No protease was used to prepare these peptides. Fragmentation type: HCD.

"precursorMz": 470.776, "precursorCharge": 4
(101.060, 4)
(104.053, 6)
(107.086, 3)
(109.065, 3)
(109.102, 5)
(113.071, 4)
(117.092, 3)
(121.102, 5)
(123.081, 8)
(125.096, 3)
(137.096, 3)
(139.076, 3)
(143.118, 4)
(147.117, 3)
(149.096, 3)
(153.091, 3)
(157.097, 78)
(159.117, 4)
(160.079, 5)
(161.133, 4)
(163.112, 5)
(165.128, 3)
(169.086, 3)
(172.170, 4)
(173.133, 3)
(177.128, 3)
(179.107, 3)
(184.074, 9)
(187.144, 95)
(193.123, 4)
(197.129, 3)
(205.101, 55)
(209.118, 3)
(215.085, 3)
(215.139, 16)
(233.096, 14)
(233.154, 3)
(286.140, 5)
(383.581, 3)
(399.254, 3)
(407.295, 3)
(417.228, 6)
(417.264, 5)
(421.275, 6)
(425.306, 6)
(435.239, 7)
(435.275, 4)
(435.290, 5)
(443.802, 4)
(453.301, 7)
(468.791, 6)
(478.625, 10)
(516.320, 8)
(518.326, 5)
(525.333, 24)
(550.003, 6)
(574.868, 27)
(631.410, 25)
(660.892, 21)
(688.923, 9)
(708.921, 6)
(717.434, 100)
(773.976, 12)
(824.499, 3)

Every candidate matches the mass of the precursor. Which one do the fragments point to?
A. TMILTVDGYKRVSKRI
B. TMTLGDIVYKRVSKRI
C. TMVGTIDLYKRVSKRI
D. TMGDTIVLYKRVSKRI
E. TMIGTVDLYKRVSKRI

Best fit: B

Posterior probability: 0.99
Interpreted peaks:
- 717.43: y12²⁺
- 187.14: int. TL-CO
- 205.10: a2
- 574.87: y9²⁺
- 631.41: y10²⁺
- 525.33: y8²⁺
- 215.14: int. TL
- 233.10: b2
- 773.98: y13²⁺
- 478.63: y12³⁺
- 688.92: y11²⁺
- 516.32: y13³⁺
- 708.92: y12-NH3²⁺
- 550.00: y14³⁺
- 421.28: y10³⁺
- 104.05: Imm-M
- 286.14: int. LGD
- 435.29: y7-NH3²⁺
- 443.80: y7²⁺
- 824.50: y14²⁺
- 383.58: y9³⁺
- 197.13: int. TL-H2O
- 215.09: b2-H2O